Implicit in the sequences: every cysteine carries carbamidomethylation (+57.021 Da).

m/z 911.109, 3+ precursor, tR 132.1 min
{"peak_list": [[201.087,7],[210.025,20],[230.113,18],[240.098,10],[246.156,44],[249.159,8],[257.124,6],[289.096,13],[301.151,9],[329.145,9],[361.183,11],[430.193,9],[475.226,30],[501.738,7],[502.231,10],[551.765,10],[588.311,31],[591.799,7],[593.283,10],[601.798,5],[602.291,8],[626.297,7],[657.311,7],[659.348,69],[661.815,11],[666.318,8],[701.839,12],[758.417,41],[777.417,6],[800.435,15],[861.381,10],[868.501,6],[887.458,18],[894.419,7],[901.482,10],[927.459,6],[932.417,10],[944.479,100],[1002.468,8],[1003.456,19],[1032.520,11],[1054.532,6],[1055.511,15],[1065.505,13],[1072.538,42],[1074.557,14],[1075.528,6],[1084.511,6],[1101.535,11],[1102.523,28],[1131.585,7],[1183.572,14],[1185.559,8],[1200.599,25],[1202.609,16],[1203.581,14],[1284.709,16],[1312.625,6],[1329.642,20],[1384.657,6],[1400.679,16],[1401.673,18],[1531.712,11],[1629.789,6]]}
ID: CQN[Deamidated]SKLEAAVTQAEQQGEVALNDAR, fairly high
Chemical formula: C110H183N35O44S; Theoretical neutral mass: 2730.2879 Da; Backbone bonds with an ion: 18 of 24; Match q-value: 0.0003
Matched peaks: {"201.09": "int. EA", "230.11": "int. TQ", "246.16": "y2", "257.12": "int. QQ", "289.10": "b2", "301.15": "int. TQA", "329.15": "int. QAE", "361.18": "y3", "430.19": "int. TQAE", "475.23": "y4", "502.23": "b9(2+)", "551.77": "b10(2+)", "588.31": "y5", "591.80": "y11-H2O(2+)", "593.28": "b11-H2O(2+)", "602.29": "b11(2+)", "657.31": "b12-H2O(2+)", "659.35": "y6", "666.32": "b12(2+)", "701.84": "b13(2+)", "758.42": "y7", "861.38": "b7", "887.46": "y8", "894.42": "b16(2+)", "927.46": "y9-NH3", "932.42": "b8", "944.48": "y9", "1003.46": "b9", "1054.53": "y10-H2O", "1055.51": "y10-NH3", "1072.54": "y10", "1084.51": "b10-H2O", "1102.52": "b10", "1183.57": "y11-NH3", "1185.56": "b11-H2O", "1200.60": "y11", "1203.58": "b11", "1312.63": "y12-NH3", "1329.64": "y12", "1384.66": "b13-H2O", "1400.68": "y13", "1401.67": "y13 isotope", "1531.71": "b14", "1629.79": "y15"}

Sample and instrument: Species in the dataset: Homo sapiens and Mus musculus. Protein cleavage by trypsin. Recorded on Q Exactive.